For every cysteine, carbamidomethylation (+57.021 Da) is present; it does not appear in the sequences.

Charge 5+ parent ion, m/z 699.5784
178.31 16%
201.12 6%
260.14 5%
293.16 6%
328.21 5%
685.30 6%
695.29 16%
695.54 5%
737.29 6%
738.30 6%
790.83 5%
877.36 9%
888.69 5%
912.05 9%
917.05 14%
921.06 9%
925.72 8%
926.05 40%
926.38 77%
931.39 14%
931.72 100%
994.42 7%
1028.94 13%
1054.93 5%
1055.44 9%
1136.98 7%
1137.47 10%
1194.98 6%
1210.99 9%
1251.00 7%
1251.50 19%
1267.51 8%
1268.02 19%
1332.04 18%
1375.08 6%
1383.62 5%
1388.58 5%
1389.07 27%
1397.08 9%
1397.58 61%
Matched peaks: 917.05 b16^2; 328.21 c3
ID: GRPKLLQLPLGFLYVHHTYVPAPPCTDFTR, tentative
Neutral mass: 3492.856 Da

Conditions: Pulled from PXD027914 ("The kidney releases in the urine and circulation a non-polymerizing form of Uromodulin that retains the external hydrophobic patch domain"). The sample analysed here came from Homo sapiens. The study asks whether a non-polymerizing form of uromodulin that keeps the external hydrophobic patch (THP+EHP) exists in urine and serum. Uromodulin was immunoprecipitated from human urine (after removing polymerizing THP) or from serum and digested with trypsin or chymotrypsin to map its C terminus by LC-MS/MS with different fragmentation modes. Digestion of the proteins employed trypsin. Spectra were acquired by EThcD fragmentation.